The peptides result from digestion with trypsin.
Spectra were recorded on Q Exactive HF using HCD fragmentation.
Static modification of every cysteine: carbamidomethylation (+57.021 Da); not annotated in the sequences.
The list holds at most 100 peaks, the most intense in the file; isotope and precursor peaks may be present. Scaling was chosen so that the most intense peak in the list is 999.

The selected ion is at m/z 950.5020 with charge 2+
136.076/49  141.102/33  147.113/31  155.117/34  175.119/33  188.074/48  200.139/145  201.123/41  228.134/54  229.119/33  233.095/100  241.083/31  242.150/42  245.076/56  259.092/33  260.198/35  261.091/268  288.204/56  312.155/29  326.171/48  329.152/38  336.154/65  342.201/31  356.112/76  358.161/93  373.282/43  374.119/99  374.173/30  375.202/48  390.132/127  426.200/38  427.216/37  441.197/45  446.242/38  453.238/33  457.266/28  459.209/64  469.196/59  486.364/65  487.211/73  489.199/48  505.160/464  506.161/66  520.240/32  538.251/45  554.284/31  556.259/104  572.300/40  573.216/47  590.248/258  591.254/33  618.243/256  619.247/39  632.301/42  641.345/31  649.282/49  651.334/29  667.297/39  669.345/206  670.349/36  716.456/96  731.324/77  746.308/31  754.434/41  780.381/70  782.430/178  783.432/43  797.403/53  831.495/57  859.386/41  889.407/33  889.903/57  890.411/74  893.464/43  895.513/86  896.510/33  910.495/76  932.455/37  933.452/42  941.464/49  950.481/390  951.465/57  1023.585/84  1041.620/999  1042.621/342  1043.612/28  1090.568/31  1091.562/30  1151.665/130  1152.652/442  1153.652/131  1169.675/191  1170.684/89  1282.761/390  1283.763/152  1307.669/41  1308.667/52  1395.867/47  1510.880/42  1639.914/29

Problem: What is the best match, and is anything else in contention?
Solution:
1. MEEDIIQPIDTELLLK	0.99

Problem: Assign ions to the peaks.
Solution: 147.113 y1, 201.123 int. DI-CO, 229.119 int. DI, 233.095 a2, 241.083 int. EE-H2O, 242.150 int. IQ, 245.076 int. ED, 259.092 int. EE, 260.198 y2, 261.091 b2, 326.171 int. PID, 342.201 int. DII, 356.112 int. EED-H2O, 358.161 int. EDI, 373.282 y3, 374.119 int. EED, 390.132 b3, 427.216 int. PIDT, 457.266 int. TELL, 459.209 int. IDTE, 486.364 y4, 505.160 b4, 506.161 b4 iso1, 556.259 int. PIDTE, 590.248 a5, 591.254 a5 iso1, 618.243 b5, 619.247 b5 iso1, 669.345 int. PIDTEL, 670.349 int. PIDTEL iso1, 716.456 y6, 731.324 b6, 859.386 b7, 1041.620 y9, 1042.621 y9 iso1, 1151.665 y10-H2O, 1152.652 y10-NH3, 1153.652 y10-NH3 iso1, 1169.675 y10, 1170.684 y10 iso1, 1282.761 y11, 1283.763 y11 iso1, 1510.880 y13, 1639.914 y14

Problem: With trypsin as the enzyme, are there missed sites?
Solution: It has none.